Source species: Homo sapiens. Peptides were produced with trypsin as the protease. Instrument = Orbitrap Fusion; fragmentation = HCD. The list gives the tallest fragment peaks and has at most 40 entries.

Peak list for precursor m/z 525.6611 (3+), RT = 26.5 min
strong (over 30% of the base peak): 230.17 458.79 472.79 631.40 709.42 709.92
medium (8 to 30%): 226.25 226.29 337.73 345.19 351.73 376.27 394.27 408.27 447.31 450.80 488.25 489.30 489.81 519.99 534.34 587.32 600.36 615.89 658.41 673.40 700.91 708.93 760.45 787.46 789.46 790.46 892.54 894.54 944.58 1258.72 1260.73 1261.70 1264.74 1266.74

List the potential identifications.
[TMT6plex]-DK[TMT6plex]IEPSAK[TMT6plex] (99%)

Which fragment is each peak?
631.40: y4, 230.17: cleaved tag, 472.79: b4++, 345.19: b1, 408.27: b3++, 351.73: b2++, 615.89: y7++, 534.34: y3, 376.27: y1, 760.45: y5, 944.58: b4, 447.31: y2, 519.99: precursor-NH3+++, 600.36: b7++

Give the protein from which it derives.
Ataxin-2 (ATXN2, Q99700), residues 834 to 841.

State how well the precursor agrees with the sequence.
The computed m/z is 525.6622; the error is therefore -2.1 ppm.